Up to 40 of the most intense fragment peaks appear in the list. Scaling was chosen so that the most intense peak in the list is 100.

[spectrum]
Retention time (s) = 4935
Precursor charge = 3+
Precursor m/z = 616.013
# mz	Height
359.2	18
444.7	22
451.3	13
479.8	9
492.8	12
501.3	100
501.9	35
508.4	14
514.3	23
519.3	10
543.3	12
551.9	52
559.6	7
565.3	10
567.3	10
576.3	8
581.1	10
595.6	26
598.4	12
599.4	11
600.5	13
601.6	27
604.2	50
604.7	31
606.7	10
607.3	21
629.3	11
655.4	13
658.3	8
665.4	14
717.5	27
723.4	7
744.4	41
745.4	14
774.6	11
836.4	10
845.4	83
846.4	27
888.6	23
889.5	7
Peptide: (tmtpro)-LTVVGNLTDDPELR
Posterior probability: 99%
Modified residues: a TMTpro tag on the N-terminus
Chemical formula: C74[13C]7H137N19[15N]2O27
Monoisotopic mass: 1845.0168 Da
Explained intensity: 55%
Backbone bonds with an ion: 9 of 13
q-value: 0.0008
Protein's organism: Streptomyces formicae
Stretches of unproven order: L1-T2, P11-L13
Assignments:
514.3 y4
629.3 y5
744.4 y6
845.4 y7
479.8 y8(2+)
565.3 y10(2+)
519.3 b2
717.5 b4
774.6 b5
888.6 b6
551.9 b8(2+)
836.4 b13(2+)
501.3 b7(2+) or b2-18
600.5 b3-18 or b9-18(2+)
745.4 y6 isotope
846.4 y7 isotope
889.5 b6 isotope

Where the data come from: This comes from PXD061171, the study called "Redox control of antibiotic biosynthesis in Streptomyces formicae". The sample was obtained from Streptomyces formicae. Sample conditions: material: whole-cell biomass; medium: SFM agar; time: 5 days growth. Digestion enzyme: trypsin. The mass spectrometer used was Orbitrap Eclipse, with CID as the fragmentation method. Low-resolution MS/MS; allow 0.5 m/z on fragment masses.